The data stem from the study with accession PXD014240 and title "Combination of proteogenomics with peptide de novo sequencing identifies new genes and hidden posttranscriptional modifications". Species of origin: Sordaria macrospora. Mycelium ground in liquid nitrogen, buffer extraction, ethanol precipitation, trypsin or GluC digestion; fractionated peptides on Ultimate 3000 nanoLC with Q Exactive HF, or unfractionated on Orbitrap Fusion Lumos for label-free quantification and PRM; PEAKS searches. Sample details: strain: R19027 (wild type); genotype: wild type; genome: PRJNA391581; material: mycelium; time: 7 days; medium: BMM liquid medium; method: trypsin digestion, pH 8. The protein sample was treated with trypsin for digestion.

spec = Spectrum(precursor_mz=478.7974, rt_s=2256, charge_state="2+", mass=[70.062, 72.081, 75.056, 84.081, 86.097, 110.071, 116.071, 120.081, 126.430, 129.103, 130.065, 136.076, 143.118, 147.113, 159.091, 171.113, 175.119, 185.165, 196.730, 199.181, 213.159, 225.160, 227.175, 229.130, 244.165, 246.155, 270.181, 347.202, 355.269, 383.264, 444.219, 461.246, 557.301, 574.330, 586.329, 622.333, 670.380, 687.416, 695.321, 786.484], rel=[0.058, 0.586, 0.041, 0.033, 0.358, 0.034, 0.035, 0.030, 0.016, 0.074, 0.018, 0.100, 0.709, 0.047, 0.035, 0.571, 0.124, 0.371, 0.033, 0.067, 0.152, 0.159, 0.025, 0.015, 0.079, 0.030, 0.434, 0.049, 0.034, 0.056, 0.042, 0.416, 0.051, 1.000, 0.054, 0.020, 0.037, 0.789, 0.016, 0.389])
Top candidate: GIVIINTAR - firm, 99%
Molecular formula: C42H77N13O12
Calculated mass: 955.5815 Da
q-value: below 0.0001
Peak assignments:
72.08  imm. V
86.10  imm. L/I
143.12  a2
171.11  b2
175.12  y1
185.17  int. IV-CO
199.18  int. II-CO
213.16  int. IV
227.18  int. II
229.13  y2-NH3
246.16  y2
270.18  b3
347.20  y3
355.27  a4
383.26  b4
444.22  y4-NH3
461.25  y4
557.30  y5-NH3
574.33  y5
687.42  y6
786.48  y7